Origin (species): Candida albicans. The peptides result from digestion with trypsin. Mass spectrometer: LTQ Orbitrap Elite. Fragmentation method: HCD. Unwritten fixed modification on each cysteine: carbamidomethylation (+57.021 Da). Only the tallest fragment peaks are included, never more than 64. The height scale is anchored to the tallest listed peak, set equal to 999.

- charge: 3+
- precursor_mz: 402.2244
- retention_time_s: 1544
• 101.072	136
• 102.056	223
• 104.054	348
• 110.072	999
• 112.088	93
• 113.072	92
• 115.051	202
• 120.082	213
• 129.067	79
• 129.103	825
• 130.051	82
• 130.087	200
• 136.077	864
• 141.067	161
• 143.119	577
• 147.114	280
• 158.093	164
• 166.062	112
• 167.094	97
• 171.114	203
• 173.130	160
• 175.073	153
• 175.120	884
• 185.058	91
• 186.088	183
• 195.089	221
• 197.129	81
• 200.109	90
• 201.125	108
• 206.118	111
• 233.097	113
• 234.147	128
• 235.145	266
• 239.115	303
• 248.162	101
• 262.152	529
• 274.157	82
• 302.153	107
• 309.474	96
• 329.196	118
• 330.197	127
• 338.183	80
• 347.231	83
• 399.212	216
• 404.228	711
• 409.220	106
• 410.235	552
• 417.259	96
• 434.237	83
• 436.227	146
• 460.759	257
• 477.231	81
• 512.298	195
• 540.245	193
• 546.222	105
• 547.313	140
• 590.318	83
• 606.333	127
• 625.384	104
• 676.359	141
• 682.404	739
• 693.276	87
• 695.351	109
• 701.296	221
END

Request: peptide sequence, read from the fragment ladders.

With a charge of 3+, the precursor at m/z 402.2244 amounts to 1203.651 Da as a neutral molecule.

Start at 19.018 (water plus a proton) and follow the y series from the C-terminus:
y1 175.120: +156.102 = R
y2 262.152: +87.032 = S
y3 399.212: +137.060 = H
y4 512.298: +113.086 = L/I
y5 625.384: +113.086 = L/I
y6 682.404: +57.020 = G
The gap from the last y ion to the whole peptide (MH+) is 522.25, which corresponds to a gap of unknown composition

b ions, from the N-terminus, starting at a proton (1.007):
b(n) 115.051: +114.044 = a mass that would fit N, or G + G
b(n) 186.088: +71.037 = A

Between the cleavages of b 186.088 and y 682.404, by the precursor mass: 337.17 = a gap of unknown composition

Reading, N- to C-terminus: <114.044>A<337.17>GLLHSR (unresolved stretches are given as masses). Leu and Ile weigh the same, so both are written L.

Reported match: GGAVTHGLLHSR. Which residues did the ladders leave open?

GG weighs 114.043, for the gap of 114.044.
VTH weighs 337.175, for the gap of 337.17.
Total: 1203.647 Da calculated, 1203.651 Da from the precursor.

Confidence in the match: 0.99
Identified fragments: y1 +R = 175.12; y2 +S = 262.15; y3 +H = 399.21; y3++ = 200.11; y4 +L = 512.30; y5 +L = 625.38; y6 +G = 682.40; y7++ +H = 410.24; y8++ +T = 460.76; b2 +GG = 115.05; b3 +A = 186.09; b8-H2O++ = 338.18; a3 = 158.09; internal AVTH = 409.22; Imm-H = 110.07; Imm-R-NH3 = 112.09